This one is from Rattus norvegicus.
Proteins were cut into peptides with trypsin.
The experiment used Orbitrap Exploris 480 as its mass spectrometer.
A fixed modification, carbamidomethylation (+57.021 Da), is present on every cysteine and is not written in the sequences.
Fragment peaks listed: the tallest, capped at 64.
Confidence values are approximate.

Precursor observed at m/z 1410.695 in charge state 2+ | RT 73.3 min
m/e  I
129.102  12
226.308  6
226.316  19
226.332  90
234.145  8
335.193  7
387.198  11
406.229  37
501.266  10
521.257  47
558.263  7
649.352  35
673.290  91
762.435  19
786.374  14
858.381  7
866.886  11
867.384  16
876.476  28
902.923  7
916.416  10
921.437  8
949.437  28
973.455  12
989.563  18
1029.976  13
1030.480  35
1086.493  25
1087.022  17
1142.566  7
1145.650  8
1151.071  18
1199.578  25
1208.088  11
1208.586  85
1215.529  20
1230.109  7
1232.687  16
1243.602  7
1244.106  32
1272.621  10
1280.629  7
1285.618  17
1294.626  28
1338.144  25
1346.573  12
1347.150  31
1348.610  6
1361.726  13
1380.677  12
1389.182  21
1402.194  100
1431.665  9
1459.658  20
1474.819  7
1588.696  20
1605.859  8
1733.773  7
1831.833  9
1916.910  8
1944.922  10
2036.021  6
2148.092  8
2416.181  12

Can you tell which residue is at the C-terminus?
Lysine (K).

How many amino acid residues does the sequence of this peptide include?
Its length is 25 residues.

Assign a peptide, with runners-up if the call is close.
TREGNDLYHEMIESGVINLKDATSK (99%)

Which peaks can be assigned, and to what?
precursor-17^2 1402.194, b6 673.290, y22-18^2 1208.586, y5 521.257, y4 406.229, y6 649.352, y8 876.476, b8 949.437, b21-17^2 1199.578, b9 1086.493, b10 1215.529, b12 1459.658, b13 1588.696, y7 762.435, y9 989.563, b23-17^2 1285.618, b15^2 iso1 867.384, y12 1232.687, b7 786.374, b18^2 1029.976, y13 1361.726, y1-18 129.102, b11 1346.573, y22-18 2416.181, b3 387.198, b15^2 866.886, b21^2 1208.088, b17 1944.922, b16^2 916.416, b16 1831.833, a12 1431.665, a8 921.437, y2 234.145, y15 1605.859, a17 1916.910, y19 2148.092, y11 1145.650, b5 558.263, y3 335.193, y14 1474.819, b22^2 1243.602

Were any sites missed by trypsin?
Yes, 2: after R2 and K20.

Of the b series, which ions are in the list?
b3, b5, b6, b7, b8, b9, b10, b11, b12, b13, b15, b16, b17, b18, b21 and b22.

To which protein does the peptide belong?
ATP synthase F(1) complex catalytic subunit beta, mitochondrial (Atp5f1b, P10719), residues 240 to 264 (shared; other genes: 1).

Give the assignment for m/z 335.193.
The peak at m/z 335.193 is the ion y3, which here means the last 3 residues (TSK), charge 1+.